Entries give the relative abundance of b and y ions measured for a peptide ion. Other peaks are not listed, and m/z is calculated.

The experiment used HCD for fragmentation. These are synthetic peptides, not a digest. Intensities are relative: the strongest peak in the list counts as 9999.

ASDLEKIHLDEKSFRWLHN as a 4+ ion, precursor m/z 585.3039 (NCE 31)
pic 133.06 / 2090 y1
pic 159.08 / 2837 b2
pic 270.12 / 1493 y2
pic 274.10 / 1791 b3
pic 387.19 / 298 b4
pic 447.74 / 746 b8^2
pic 480.25 / 149 y7^2
pic 482.25 / 448 y11^3
pic 504.28 / 149 b9^2
pic 516.23 / 298 b5
pic 527.94 / 1045 y12^3
pic 544.29 / 895 y8^2
pic 561.79 / 448 b10^2
pic 565.63 / 448 y13^3
pic 569.28 / 298 y4
pic 608.33 / 1940 y14^3
pic 608.81 / 2090 y9^2
pic 651.34 / 3879 y15^3
pic 652.67 / 298 b16^3
pic 666.33 / 1940 y10^2
pic 689.04 / 4030 y16^3
pic 690.36 / 1045 b12^2
pic 722.87 / 1940 y11^2
pic 725.38 / 448 y5
pic 727.38 / 9999 y17^3
pic 736.05 / 1045 b18^3
pic 756.39 / 6118 y18^3
pic 757.41 / 2239 b7
pic 791.40 / 1940 y12^2
pic 847.94 / 1194 y13^2
pic 894.47 / 298 b8
pic 911.99 / 597 y14^2
pic 959.48 / 448 y7
pic 976.51 / 448 y15^2
pic 1035.04 / 149 b17^2

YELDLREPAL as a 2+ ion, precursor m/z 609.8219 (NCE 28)
pic 132.10 / 700 y1
pic 203.14 / 300 y2
pic 293.11 / 8900 b2
pic 300.19 / 1200 y3
pic 406.20 / 500 b3
pic 429.23 / 200 y4
pic 460.23 / 400 b7^2
pic 463.77 / 400 y8^2
pic 508.76 / 300 b8^2
pic 521.22 / 600 b4
pic 544.27 / 500 b9^2
pic 585.34 / 1500 y5
pic 698.42 / 4499 y6
pic 790.41 / 500 b6
pic 813.45 / 5097 y7
pic 919.45 / 1600 b7
pic 926.53 / 9999 y8
pic 1055.57 / 1700 y9
pic 1087.54 / 900 b9

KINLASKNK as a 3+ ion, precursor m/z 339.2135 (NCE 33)
pic 131.08 / 278 y2^2
pic 147.11 / 5000 y1
pic 238.65 / 833 y4^2
pic 242.19 / 833 b2
pic 261.16 / 9999 y2
pic 356.23 / 3610 b3
pic 389.25 / 1944 y3
pic 469.31 / 2222 b4
pic 476.28 / 6386 y4
pic 547.32 / 4166 y5
pic 660.40 / 1111 y6
pic 774.45 / 1388 y7